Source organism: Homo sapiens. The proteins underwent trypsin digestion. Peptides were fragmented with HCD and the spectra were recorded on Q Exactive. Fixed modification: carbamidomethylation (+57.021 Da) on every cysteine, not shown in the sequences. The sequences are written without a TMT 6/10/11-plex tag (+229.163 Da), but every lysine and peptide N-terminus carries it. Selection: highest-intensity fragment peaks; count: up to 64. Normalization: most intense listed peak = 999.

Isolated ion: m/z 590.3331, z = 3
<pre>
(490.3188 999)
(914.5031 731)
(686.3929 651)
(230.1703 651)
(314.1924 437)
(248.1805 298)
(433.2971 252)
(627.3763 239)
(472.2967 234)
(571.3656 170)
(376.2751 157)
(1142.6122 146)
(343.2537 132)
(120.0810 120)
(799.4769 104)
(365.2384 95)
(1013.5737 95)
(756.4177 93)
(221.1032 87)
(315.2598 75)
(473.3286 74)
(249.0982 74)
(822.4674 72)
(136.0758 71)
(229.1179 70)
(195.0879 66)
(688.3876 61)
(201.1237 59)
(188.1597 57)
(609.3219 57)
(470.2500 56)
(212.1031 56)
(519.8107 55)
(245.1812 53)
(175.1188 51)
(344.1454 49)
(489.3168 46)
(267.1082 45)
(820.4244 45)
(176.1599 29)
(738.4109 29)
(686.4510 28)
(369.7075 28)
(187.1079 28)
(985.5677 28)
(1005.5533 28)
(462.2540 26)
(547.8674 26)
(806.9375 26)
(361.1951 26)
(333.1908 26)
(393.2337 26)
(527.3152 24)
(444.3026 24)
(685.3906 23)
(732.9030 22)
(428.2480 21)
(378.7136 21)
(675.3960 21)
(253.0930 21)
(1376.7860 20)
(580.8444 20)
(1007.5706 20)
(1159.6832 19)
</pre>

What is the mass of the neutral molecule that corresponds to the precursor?
From (m/z − 1.00728) × 3 we get 1767.977 Da.

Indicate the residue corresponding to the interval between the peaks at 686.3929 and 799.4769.
Between the peaks lies a gap of 113.0840, matching leucine or isoleucine (L/I), for which the residue mass is 113.0841.

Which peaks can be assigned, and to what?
{"y1 +K": 376.2751, "y2 +G": 433.2971, "y3 +G": 490.3188, "y4 +H": 627.3763, "y4(2+)": 314.1924, "y5 +E": 756.4177, "y5(2+)": 378.7136, "y6(2+) +V": 428.2480, "b1 +I": 343.2537, "b2 +E": 472.2967, "b3 +V": 571.3656, "b4 +D": 686.3929, "b5 +I": 799.4769, "b6 +D": 914.5031, "b7 +V": 1013.5737, "b8 +E": 1142.6122, "y5-18": 738.4109, "y5-18(2+)": 369.7075, "a1": 315.2598, "a2": 444.3026, "int. HG": 195.0879, "int. EV-28": 201.1237, "int. EV": 229.1179, "int. EH-18": 249.0982, "int. EH": 267.1082, "int. EVD": 344.1454, "tag ion": 230.1703}

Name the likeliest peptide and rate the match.
#1 IEVDIDVEHGGK - very strong, 99%